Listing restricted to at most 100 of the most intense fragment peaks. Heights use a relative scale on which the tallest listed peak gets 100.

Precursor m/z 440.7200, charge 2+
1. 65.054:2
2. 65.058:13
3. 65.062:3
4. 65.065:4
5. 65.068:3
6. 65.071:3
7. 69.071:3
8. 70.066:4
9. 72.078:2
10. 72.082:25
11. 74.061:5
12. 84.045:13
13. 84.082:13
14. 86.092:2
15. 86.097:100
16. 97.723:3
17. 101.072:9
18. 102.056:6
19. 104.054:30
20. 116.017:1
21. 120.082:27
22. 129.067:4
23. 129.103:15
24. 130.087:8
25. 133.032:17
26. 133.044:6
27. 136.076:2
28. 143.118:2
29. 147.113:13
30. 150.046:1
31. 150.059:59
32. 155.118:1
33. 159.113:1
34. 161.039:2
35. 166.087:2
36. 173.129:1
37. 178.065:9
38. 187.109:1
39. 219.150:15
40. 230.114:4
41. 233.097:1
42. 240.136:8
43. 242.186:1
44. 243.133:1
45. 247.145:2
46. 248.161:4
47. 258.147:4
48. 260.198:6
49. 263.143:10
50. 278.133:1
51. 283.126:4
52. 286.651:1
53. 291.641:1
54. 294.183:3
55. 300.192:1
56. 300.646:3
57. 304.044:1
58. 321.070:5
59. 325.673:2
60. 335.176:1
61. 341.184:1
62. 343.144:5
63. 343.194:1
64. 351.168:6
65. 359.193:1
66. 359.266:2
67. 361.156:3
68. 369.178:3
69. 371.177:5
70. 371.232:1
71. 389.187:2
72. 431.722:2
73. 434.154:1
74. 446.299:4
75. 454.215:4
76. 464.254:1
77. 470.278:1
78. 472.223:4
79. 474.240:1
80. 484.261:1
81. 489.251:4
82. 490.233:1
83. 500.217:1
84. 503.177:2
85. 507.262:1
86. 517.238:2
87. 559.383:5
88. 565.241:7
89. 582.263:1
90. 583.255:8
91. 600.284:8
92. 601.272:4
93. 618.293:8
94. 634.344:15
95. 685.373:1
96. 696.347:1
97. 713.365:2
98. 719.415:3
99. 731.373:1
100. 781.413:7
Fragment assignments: 74.061 Imm-T, 84.045 Imm-E-H2O, 84.082 Imm-K-NH3, 86.097 Imm-L/I, 101.072 Imm-Q, 102.056 a1, 104.054 Imm-M, 150.059 y1, 230.114 int. TQ, 233.097 int. MT, 240.136 b2-H2O, 258.147 b2, 263.143 y2, 300.646 b5-H2O²⁺, 343.144 int. MTQ-H2O, 361.156 int. MTQ, 371.177 b3-H2O, 389.187 b3, 472.223 b4-H2O, 474.240 y4-H2O, 489.251 int. KMTQ, 490.233 b4, 600.284 b5-H2O, 601.272 b5-NH3, 618.293 b5, 713.365 b6-H2O, 731.373 b6
First choice: EKMTQIM, 95%
PTMs: none; Theoretical neutral mass: 879.4194 Da; Share of listed intensity explained: 50%; Bonds covered: 5 of 6; Peptide ends: one end was not made by the enzyme

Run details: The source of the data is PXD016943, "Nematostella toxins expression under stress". Source species: Nematostella vectensis. Recorded for this sample: material: whole polyps (3 females pooled); strain: North Carolina population; treatment: control (20 °C, normal conditions). Digestion of the proteins employed trypsin. How were the spectra acquired? On Q Exactive, using HCD.